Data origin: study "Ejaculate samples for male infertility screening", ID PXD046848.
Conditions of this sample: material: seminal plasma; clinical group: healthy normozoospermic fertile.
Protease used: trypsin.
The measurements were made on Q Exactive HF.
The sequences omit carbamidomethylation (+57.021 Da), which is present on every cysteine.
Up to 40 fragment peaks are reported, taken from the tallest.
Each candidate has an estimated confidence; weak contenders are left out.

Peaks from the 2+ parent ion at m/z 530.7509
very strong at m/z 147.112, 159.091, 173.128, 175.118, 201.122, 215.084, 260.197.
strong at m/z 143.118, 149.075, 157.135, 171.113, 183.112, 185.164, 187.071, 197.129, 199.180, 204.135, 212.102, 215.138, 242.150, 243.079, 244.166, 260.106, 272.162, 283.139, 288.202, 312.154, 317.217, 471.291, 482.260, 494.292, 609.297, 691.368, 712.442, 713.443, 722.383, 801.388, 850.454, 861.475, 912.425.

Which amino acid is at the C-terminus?
K = lysine.

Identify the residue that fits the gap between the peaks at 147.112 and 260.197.
They sit 113.085 apart, and that matches leucine or isoleucine (L/I) (residue mass 113.084).

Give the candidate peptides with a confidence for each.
{"MQCFSFIK": "98%"}

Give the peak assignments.
147.112 (y1), 243.079 (b2-NH3), 260.106 (b2), 260.197 (y2), 494.292 (y4), 801.388 (y6), 912.425 (y7-NH3)

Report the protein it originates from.
Tetraspanin-1 (TSPAN1, O60635), residues 1 to 8.

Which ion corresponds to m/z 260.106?
m/z 260.106 is assigned as b2, that is, the first 2 residues (MQ), charge 1+.

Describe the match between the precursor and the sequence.
The expected m/z is 530.7514, making the error -0.9 ppm.

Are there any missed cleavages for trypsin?
No, none.